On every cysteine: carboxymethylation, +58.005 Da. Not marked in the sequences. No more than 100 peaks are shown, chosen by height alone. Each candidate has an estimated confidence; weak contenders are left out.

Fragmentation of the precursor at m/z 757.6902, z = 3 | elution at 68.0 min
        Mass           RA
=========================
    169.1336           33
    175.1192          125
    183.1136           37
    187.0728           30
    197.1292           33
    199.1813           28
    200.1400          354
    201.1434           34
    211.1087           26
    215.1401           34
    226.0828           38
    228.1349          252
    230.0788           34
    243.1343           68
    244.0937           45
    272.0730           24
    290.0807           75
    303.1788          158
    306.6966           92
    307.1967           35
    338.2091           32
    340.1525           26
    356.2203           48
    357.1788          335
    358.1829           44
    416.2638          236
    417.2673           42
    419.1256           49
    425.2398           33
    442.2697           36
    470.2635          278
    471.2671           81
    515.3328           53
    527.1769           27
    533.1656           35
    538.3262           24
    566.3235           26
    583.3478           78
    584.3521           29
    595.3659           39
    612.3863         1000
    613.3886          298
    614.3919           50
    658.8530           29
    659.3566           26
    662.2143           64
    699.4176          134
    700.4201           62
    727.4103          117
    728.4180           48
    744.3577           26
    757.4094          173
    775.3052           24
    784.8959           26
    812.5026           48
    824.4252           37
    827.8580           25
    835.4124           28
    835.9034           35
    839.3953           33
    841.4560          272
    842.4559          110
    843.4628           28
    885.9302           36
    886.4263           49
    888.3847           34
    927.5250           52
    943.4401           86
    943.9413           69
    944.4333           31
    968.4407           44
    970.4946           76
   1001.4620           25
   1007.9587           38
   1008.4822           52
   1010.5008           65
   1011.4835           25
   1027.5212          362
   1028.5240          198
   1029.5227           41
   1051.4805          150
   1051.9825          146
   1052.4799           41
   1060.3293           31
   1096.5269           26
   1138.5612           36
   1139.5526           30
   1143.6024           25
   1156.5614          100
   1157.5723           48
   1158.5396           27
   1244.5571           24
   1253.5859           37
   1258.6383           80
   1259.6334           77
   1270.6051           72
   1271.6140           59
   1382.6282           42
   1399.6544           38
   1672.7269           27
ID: NIELICQENEGENDPVLQR (0.99)
Modifications: only the fixed ones | Formula: C93H151N27O37S | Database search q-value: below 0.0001 | Source protein: Microtubule-associated protein RP/EB family member 1 (Mapre1, Q61166) | Protein's organism: Mus musculus | Measured neutral mass: 2270.049 Da | Residues the ladder does not order: N1-I2
Peak assignments:
175.1192 → y1 +R
303.1788 → y2 +Q
416.2638 → y3 +L
515.3328 → y4 +V
612.3863 → y5 +P
306.6966 → y5^2
727.4103 → y6 +D
841.4560 → y7 +N
970.4946 → y8 +E
1027.5212 → y9 +G
1156.5614 → y10 +E
1270.6051 → y11 +N
1399.6544 → y12 +E
228.1349 → b2 +NI
357.1788 → b3 +E
470.2635 → b4 +L
583.3478 → b5 +I
744.3577 → b6 +C
1001.4620 → b8 +QE
1244.5571 → b10 +NE
824.4252 → y7-NH3
1010.5008 → y9-NH3
1138.5612 → y10-H2O
1253.5859 → y11-NH3
1382.6282 → y12-NH3
211.1087 → b2-NH3
340.1525 → b3-NH3
566.3235 → b5-NH3
200.1400 → a2
442.2697 → a4
169.1336 → int PV-CO
187.0728 → int EG
197.1292 → int PV
215.1401 → int IE-CO
226.0828 → int EN-H2O
230.0788 → int ND
243.1343 → int IE
244.0937 → int EN
290.0807 → int CQ
338.2091 → int IEL-H2O
356.2203 → int IEL
419.1256 → int CQE
425.2398 → int DPVL
533.1656 → int CQEN
201.1434 → a2 M+1
307.1967 → y5^2 M+1
358.1829 → b3 M+1
417.2673 → y3 M+1
471.2671 → b4 M+1
584.3521 → b5 M+1
613.3886 → y5 M+1
614.3919 → y5 M+2
728.4180 → y6 M+1
842.4559 → y7 M+1
843.4628 → y7 M+2
1028.5240 → y9 M+1
1029.5227 → y9 M+2
1157.5723 → y10 M+1
1271.6140 → y11 M+1

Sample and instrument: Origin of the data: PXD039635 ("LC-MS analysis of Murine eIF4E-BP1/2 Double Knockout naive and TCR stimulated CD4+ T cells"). The sample analysed here came from Mus musculus. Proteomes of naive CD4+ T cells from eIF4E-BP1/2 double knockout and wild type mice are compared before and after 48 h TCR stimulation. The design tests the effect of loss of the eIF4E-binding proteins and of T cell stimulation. The sample: material: CD4+ T cells. Proteolysis: trypsin. The instrument was Orbitrap Fusion.